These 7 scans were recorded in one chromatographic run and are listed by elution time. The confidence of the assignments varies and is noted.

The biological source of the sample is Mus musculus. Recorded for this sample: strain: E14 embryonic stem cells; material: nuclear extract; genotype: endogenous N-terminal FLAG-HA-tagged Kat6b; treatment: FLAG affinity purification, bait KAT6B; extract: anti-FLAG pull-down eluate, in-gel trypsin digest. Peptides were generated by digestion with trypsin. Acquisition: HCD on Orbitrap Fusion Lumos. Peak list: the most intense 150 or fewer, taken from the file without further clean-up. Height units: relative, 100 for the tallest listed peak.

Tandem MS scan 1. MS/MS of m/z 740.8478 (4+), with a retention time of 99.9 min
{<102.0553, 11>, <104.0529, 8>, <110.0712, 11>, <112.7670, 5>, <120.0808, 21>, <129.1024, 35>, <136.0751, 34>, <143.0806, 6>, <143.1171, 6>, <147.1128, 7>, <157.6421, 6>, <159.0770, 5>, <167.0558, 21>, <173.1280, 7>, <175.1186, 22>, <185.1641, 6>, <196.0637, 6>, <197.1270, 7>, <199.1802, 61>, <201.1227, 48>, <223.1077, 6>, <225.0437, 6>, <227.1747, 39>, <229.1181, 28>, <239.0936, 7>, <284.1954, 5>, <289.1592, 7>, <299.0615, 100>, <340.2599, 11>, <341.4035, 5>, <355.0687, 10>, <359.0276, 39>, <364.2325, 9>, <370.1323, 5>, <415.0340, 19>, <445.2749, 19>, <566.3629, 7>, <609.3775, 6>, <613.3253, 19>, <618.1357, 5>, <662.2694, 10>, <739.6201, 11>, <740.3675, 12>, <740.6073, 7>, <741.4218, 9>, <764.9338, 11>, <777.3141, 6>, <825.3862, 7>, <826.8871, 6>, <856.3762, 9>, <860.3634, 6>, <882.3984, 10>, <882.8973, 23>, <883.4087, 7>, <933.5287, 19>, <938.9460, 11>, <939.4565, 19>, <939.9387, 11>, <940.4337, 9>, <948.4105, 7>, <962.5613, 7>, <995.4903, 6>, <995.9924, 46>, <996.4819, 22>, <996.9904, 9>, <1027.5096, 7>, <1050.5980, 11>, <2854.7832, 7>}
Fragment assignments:
y1 +R	175.1186
y2 +N	289.1592
y5 +EDE	662.2694
y17^2	948.4105
b2 +LL	227.1747
b3 +H	364.2325
b8	933.5287
a2	199.1802
LLL internal	340.2599
immonium E	102.0553
immonium M	104.0529
immonium H	110.0712
immonium Y	136.0751
First choice: LLHLLLDDMPVKPYSDGEGGM[+15.9949]EDENR isolated at M+1
Match probability: 0.80
Runners-up: LLHLLLDDM[+15.9949]PVKPYSDGEGGMEDENR isolated at M+1 (0.05)
The doubt is over which residue is modified.

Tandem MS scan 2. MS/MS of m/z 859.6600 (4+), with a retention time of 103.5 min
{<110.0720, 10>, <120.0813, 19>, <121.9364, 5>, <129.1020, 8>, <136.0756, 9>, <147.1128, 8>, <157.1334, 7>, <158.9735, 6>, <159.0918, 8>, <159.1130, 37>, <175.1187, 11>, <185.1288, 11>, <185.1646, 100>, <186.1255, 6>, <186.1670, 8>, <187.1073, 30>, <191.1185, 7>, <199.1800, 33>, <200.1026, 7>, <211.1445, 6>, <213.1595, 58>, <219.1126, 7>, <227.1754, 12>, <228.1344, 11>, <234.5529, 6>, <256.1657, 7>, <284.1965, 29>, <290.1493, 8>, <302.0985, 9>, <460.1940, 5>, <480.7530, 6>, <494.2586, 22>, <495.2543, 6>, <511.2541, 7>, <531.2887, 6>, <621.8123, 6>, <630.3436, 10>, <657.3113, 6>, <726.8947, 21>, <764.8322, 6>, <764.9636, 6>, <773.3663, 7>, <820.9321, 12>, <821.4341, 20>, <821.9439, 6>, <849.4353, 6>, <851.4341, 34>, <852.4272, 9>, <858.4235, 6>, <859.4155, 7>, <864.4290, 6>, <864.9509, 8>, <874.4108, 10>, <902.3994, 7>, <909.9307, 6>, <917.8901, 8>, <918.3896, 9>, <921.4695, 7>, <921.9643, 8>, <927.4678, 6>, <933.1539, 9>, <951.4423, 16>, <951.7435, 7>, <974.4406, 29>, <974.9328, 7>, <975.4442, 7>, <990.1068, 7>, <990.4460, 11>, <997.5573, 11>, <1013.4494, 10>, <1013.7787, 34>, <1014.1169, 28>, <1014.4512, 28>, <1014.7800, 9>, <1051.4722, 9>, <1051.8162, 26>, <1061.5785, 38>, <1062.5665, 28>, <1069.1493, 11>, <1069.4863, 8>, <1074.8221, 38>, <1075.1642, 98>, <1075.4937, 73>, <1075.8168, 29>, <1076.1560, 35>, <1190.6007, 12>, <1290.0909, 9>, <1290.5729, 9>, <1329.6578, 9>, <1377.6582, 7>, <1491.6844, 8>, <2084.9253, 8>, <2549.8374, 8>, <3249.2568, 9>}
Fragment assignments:
y1 +R	175.1187
y10^2	621.8123
y11 +S	1329.6578
y13^2 +SE	773.3663
y15^2 +TT	874.4108
y16^2 +A	909.9307
y22^2	1290.0909
y26^3	1013.4494
y28^3 +AL	1074.8221
b2 +LV	213.1595
b3 +A	284.1965
a2	185.1646
ALA internal	256.1657
immonium H	110.0720
immonium W	159.0918
a2 isotope	186.1670
y26^3 isotope	1013.7787
y26^3 2nd isotope	1014.1169
y26^3 3rd isotope	1014.4512
y28^3 isotope	1075.1642
y28^3 2nd isotope	1075.4937
First choice: LVALADC[+57.0215]LC[+57.0215]DKDLEATTSESHSSEQWSLLR isolated at M+1
Match probability: 0.90

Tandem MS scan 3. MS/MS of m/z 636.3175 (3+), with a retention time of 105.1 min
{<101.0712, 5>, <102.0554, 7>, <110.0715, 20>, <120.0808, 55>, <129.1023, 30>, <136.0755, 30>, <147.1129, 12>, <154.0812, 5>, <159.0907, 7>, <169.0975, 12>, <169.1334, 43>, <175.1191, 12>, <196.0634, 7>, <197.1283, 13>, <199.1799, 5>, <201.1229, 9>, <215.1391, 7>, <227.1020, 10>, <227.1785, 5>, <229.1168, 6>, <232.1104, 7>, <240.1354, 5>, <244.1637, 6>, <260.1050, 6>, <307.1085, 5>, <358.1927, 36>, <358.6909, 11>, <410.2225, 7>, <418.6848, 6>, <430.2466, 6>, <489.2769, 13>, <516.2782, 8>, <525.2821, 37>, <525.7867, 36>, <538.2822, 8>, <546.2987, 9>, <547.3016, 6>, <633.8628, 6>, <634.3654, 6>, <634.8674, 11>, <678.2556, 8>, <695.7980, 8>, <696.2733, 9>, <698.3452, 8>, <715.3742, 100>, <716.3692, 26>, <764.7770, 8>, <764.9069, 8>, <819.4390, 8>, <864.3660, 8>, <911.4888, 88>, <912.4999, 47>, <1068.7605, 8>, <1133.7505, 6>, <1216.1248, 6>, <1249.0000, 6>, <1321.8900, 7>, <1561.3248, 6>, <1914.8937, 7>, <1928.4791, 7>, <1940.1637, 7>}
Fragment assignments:
y1 +R	175.1191
y4 +SNL	489.2769
y6 +PE	715.3742
y6^2	358.1927
y8 +PV	911.4888
b2 +C[+57.0215]V	260.1050
b6	696.2733
y6-NH3	698.3452
b6-H2O	678.2556
b8-H2O	864.3660
a2	232.1104
PV-CO internal	169.1334
PV internal	197.1283
SL internal	201.1229
PE internal	227.1020
immonium E	102.0554
immonium F	120.0808
y6^2 isotope	358.6909
y8 isotope	912.4999
First choice: C[+57.0215]VDSSFVSLPVPESNLR isolated at M+1
Match probability: 0.90

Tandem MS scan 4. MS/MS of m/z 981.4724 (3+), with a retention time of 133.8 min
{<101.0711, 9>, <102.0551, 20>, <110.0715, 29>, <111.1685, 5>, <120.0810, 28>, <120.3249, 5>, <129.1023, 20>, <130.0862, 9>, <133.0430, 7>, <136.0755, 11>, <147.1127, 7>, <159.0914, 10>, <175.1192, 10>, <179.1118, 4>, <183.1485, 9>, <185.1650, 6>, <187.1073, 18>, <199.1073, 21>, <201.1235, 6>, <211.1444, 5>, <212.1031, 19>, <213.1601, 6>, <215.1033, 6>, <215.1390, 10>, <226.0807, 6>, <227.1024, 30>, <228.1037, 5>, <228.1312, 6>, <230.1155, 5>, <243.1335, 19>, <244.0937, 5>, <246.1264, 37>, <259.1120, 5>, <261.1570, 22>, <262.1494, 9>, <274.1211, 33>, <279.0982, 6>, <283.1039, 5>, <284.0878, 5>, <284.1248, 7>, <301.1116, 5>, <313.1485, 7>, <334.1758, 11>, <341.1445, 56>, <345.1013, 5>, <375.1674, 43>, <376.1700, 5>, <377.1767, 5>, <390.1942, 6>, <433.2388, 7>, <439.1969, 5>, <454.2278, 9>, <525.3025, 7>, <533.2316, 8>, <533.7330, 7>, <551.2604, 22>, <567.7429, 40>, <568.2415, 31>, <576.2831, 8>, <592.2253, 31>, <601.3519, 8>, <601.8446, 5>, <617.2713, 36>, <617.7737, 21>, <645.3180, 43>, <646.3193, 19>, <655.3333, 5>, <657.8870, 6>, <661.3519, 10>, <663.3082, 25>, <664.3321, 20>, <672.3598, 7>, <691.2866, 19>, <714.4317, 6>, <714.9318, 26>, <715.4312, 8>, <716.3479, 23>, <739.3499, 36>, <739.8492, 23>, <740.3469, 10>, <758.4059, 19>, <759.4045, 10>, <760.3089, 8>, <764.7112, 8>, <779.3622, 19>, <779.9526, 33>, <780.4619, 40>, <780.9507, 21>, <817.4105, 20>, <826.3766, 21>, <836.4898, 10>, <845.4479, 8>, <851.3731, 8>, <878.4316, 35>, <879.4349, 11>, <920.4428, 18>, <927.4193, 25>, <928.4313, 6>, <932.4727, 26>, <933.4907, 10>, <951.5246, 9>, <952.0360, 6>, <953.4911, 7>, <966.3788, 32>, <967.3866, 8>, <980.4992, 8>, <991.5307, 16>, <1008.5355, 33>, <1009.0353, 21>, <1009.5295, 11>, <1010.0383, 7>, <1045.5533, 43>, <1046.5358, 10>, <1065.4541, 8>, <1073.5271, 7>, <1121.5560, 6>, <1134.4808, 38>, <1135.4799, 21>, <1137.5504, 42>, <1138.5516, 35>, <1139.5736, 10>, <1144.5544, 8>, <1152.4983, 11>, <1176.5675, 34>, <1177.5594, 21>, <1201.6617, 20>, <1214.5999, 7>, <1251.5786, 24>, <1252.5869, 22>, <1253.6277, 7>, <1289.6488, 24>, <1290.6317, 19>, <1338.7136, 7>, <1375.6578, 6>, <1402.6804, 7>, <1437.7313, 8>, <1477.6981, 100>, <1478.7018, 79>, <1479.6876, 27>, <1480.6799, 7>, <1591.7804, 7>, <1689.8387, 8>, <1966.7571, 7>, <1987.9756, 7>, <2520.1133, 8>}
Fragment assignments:
y1 +K	147.1127
y3 +GG	261.1570
y4 +E	390.1942
y5 +W	576.2831
y6 +S	663.3082
y7 +Y	826.3766
y8 +T	927.4193
y10 +PI	1137.5504
y13 +PEN	1477.6981
y13^2	739.3499
y15 +VL	1689.8387
b2 +C[+57.0215]L	274.1211
b3 +T	375.1674
b7	851.3731
b8 +D	966.3788
b9 +V	1065.4541
b10 +S	1152.4983
b11 +V	1251.5786
y1-H2O	129.1023
y1-NH3	130.0862
y2-NH3	187.1073
b10-H2O	1134.4808
a1	133.0430
a2	246.1264
EGG-H2O internal	226.0807
EGG internal	244.0937
PEN internal	341.1445
LPEN internal	454.2278
PTDYD internal	592.2253
immonium E	102.0551
immonium Y	136.0755
immonium W	159.0914
b3 isotope	376.1700
y13^2 isotope	739.8492
y13^2 2nd isotope	740.3469
b8 isotope	967.3866
b10-H2O isotope	1135.4799
y10 isotope	1138.5516
b11 isotope	1252.5869
y13 isotope	1478.7018
First choice: C[+57.0215]LTPTDYDVSVVLPENPITYSWEGGK isolated at M+2
Match probability: 0.99

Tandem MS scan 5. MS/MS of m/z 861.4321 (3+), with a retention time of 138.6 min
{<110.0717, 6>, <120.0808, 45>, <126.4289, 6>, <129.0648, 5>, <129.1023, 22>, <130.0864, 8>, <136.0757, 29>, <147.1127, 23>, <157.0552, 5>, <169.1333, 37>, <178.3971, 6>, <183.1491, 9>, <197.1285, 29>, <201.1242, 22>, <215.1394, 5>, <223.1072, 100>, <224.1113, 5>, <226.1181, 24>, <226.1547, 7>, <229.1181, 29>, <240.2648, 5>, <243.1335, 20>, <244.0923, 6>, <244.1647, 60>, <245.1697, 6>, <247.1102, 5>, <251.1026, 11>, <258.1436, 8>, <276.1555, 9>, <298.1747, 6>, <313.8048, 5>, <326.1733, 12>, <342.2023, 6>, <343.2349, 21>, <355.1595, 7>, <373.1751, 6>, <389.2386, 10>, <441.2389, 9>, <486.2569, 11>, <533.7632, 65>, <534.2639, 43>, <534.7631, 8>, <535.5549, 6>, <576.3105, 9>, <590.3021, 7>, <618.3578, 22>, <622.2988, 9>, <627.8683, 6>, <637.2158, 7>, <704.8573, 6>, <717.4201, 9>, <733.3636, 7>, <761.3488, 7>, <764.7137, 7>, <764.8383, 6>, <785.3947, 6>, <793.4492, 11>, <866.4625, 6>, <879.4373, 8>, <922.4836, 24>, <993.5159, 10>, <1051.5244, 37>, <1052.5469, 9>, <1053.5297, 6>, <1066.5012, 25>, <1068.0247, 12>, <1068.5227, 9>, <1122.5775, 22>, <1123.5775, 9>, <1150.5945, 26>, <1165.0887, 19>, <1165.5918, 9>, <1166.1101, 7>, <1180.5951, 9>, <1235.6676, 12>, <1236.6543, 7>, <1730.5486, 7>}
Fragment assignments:
y1 +K	147.1127
y2 +E	276.1555
y3 +L	389.2386
y7	793.4492
y8 +E	922.4836
y9 +E	1051.5244
y10 +V	1150.5945
y15^2	879.4373
y20^2	1165.0887
b2 +SY	251.1026
y1-H2O	129.1023
y1-NH3	130.0864
y2-H2O	258.1436
y5-NH3	618.3578
y17-H2O^2	993.5159
a2	223.1072
IVE internal	342.2023
immonium H	110.0717
immonium F	120.0808
immonium Y	136.0757
a2 isotope	224.1113
y20^2 isotope	1165.5918
First choice: SYPVEVFHLEDIVEETGFVLEK isolated at M+3
Match probability: 0.90

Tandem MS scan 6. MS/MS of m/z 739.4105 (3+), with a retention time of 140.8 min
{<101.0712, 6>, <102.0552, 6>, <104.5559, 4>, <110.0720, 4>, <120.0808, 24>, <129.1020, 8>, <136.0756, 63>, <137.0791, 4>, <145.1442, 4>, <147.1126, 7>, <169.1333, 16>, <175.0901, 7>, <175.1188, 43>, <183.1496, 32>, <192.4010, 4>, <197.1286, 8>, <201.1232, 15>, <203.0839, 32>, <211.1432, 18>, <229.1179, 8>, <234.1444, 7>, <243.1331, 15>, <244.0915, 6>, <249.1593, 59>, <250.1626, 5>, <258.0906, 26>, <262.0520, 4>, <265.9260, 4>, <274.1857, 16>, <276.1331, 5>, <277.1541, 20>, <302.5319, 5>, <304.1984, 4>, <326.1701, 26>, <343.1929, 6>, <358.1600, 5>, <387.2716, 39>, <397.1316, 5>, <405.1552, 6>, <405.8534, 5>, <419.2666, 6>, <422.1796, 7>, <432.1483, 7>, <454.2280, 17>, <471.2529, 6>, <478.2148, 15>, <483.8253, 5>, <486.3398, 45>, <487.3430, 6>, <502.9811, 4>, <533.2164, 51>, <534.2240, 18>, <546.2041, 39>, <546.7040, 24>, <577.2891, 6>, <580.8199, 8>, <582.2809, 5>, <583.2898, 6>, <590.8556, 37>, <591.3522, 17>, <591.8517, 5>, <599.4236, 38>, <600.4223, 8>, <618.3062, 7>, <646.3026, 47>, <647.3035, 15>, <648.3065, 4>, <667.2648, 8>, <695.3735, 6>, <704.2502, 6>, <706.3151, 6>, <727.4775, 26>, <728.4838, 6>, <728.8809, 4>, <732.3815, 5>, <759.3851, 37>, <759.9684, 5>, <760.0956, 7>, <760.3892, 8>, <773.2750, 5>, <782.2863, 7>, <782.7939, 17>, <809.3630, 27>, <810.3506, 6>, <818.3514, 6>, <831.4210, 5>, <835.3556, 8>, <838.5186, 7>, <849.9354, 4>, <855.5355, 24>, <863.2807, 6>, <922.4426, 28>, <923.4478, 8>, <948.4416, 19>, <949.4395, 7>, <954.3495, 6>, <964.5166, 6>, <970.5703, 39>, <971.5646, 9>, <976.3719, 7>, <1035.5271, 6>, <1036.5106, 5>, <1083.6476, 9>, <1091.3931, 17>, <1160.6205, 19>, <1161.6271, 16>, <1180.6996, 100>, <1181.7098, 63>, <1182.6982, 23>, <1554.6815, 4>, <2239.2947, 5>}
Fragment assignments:
y1 +R	175.1188
y2 +V	274.1857
y3 +L	387.2716
y4 +V	486.3398
y5 +L	599.4236
y6 +Q	727.4775
y7 +Q	855.5355
y8 +D	970.5703
y9 +L	1083.6476
y10 +P	1180.6996
y10^2	590.8556
b2 +YL	277.1541
b6	809.3630
b7 +I	922.4426
b8 +L	1035.5271
y7-NH3	838.5186
a2	249.1593
LP-CO internal	183.1496
LD-CO internal	201.1232
LP internal	211.1432
LD internal	229.1179
DQ internal	244.0915
PC[+57.0215] internal	258.0906
FQ internal	276.1331
PLD internal	326.1701
PC[+57.0215]F internal	405.1552
PLDQ internal	454.2280
PC[+57.0215]FQ internal	533.2164
PC[+57.0215]FQI internal	646.3026
PLDQQL internal	695.3735
PC[+57.0215]FQIL internal	759.3851
immonium Q	101.0712
immonium F	120.0808
immonium Y	136.0756
immonium Y isotope	137.0791
a2 isotope	250.1626
y4 isotope	487.3430
PC[+57.0215]FQ internal isotope	534.2240
y10^2 isotope	591.3522
y10^2 2nd isotope	591.8517
y5 isotope	600.4223
PC[+57.0215]FQI internal isotope	647.3035
PC[+57.0215]FQI internal 2nd isotope	648.3065
y6 isotope	728.4838
PC[+57.0215]FQIL internal isotope	760.3892
b7 isotope	923.4478
y10 isotope	1181.7098
First choice: YLPC[+57.0215]FQILPLDQQLVLVR isolated at M+1
Match probability: 0.99

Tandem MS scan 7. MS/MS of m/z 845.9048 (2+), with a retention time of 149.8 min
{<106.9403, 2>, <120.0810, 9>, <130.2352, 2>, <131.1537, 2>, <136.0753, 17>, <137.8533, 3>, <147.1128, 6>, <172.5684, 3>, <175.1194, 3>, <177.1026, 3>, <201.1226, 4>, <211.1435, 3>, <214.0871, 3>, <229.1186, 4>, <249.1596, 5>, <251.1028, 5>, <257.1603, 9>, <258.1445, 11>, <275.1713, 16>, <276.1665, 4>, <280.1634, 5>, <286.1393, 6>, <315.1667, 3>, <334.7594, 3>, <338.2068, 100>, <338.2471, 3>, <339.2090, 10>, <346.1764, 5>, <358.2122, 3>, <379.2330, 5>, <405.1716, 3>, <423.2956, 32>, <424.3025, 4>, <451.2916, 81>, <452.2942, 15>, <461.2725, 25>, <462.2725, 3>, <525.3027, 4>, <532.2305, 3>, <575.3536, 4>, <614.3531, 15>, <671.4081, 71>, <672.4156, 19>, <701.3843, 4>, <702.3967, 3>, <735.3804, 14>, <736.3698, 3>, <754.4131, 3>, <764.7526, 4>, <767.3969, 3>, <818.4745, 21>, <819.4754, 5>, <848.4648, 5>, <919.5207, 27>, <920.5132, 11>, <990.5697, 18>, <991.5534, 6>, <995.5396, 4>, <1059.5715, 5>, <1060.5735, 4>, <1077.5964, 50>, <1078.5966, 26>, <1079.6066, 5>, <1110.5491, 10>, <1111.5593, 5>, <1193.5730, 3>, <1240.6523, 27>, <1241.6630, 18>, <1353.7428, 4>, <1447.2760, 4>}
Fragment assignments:
y1 +R	175.1194
y2 +T	276.1665
y5 +SLV	575.3536
y6 +C[+57.0215]	735.3804
y7 +I	848.4648
y8 +F	995.5396
y9 +D	1110.5491
b2 +DL	229.1186
b3 +G	286.1393
y3-NH3	358.2122
a2	201.1226
a3	258.1445
immonium F	120.0810
y9 isotope	1111.5593
First choice: DLGFM[+15.9949]DFIC[+57.0215]SLVTR isolated at M+1
Match probability: 0.90